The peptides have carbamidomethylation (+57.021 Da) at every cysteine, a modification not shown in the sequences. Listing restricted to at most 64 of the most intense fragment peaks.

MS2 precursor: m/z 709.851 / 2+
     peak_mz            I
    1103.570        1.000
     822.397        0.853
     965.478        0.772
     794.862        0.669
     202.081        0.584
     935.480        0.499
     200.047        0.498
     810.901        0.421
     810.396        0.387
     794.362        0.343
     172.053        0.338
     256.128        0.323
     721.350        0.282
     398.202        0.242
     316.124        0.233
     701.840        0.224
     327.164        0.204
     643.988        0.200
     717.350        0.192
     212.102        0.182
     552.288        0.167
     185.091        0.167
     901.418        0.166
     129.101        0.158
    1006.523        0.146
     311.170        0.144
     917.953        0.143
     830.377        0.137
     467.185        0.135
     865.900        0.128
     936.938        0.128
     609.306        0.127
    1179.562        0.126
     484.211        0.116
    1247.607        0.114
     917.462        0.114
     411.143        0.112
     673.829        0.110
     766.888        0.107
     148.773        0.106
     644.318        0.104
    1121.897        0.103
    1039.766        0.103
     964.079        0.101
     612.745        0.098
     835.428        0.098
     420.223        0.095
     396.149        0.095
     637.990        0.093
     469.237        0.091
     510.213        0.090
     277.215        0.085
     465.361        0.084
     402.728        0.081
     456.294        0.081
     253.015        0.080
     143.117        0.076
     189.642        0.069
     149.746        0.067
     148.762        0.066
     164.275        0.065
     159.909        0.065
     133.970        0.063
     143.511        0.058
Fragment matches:
  420.223 y3
  721.350 y6
  822.397 y7
  935.480 y8
  1006.523 y9
  1103.570 y10
  552.288 y10++
  609.306 y11++
  202.081 b2
  316.124 b3
  484.211 b5
  129.101 y1-H2O
  917.462 y8-H2O
  396.149 b4-NH3
  467.185 b5-NH3
Ranking:
  SNNPAITTAECLK: very high
Modifications: only the fixed ones
Elemental formula: C58H99N17O22S
Theoretical neutral mass: 1417.6871 Da
Bond coverage: 7 of 12
From protein: Paraneoplastic antigen Ma1 (PNMA1, Q8ND90)
Protein's organism: Homo sapiens
Order taken from the database: S1-N2, T8-E10, C11-K13

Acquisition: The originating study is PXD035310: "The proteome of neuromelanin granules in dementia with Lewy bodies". Sample origin: Homo sapiens. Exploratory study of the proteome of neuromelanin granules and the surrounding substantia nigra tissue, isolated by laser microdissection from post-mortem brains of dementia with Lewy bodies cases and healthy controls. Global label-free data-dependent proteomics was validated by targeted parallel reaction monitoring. Digested with trypsin. Instrument: Orbitrap Fusion Lumos; fragmentation: HCD.